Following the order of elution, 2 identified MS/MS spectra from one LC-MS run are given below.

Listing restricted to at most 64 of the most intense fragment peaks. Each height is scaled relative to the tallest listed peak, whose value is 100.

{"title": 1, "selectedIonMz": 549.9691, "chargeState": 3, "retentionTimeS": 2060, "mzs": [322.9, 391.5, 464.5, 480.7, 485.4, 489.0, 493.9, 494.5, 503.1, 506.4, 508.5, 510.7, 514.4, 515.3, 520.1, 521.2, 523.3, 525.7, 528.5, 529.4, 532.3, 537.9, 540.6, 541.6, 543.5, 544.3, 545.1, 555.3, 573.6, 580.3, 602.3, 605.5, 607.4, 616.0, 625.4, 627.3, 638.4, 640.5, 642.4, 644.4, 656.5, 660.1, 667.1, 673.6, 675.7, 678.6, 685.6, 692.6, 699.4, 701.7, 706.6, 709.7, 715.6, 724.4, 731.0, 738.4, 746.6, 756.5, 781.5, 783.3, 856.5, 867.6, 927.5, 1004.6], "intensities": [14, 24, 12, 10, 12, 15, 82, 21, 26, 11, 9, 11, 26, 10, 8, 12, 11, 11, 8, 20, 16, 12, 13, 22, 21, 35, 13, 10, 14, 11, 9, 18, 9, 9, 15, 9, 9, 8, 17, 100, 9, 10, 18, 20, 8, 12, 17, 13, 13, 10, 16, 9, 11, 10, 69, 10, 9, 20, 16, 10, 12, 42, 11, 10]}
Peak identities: 391.5 (y7^2), 493.9 (b9-H2O^2), 503.1 (b9^2), 532.3 (y10^2), 544.3 (parent-H2O^3), 616.0 (b11^2), 642.4 (b6), 644.4 (y6), 746.6 (y14^2), 781.5 (y7), 867.6 (b8), 1004.6 (b9)
Best match: RVELSGPKHPEGVSR, probable, 90%
Modifications: none
Precursor error: +0.1 ppm
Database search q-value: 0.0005
Residues whose order the peaks leave open: V2-S5, P7-K8, P10-E11, G12-R15

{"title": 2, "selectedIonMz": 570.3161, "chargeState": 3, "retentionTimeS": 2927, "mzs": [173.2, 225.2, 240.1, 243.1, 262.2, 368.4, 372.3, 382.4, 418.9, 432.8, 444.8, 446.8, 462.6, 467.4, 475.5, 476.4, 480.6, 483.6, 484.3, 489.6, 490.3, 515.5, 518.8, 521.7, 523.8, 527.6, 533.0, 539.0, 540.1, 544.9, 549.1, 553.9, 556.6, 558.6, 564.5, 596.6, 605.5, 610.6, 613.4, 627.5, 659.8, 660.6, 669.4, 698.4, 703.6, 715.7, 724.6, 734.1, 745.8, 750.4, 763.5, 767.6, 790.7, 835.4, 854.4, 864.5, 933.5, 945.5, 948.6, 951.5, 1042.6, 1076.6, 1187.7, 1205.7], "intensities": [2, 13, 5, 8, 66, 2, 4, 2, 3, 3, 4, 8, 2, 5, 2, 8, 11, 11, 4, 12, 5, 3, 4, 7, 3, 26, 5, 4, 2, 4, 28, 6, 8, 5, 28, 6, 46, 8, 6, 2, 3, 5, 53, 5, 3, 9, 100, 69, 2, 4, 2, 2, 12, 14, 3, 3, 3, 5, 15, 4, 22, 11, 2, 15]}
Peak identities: 225.2 (b2-H2O), 243.1 (b2), 262.2 (y2), 372.3 (b3), 444.8 (y7^2), 480.6 (y8^2 or b8-H2O^2), 483.6 (b12^3 or y12-H2O^3), 489.6 (b8^2 or y12^3), 490.3 (y4), 527.6 (y13^3), 549.1 (y9^2), 553.9 (b9^2), 564.5 (parent-H2O^3), 605.5 (y10^2), 610.6 (b10^2), 613.4 (b5), 669.4 (y11^2), 715.7 (b12-H2O^2), 724.6 (b12^2), 734.1 (y12^2), 750.4 (b6), 790.7 (y13^2)
Best match: [Acetyl]-SIEKIHAREILDSR, confident, 99%
Modifications: acetylation on the N-terminus
Precursor error: -0.2 ppm
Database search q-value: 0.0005
Residues whose order the peaks leave open: R8-E9, L11-D12, S13-R14

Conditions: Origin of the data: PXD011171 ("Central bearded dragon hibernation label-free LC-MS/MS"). The sample was taken from Pogona vitticeps. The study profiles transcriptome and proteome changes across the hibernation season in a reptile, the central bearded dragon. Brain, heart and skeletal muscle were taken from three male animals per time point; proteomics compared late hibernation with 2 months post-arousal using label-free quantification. Tissue homogenized in RIPA buffer with protease inhibitors, trypsin digestion, nanoLC C18 60 min gradient, Orbitrap Fusion Lumos positive DDA, HCD with ion-trap MS2, label-free quantification, Mascot search. The digesting enzyme was trypsin. MS/MS acquired on Orbitrap Fusion Lumos. The fragment scans are low resolution (about ±0.5 m/z).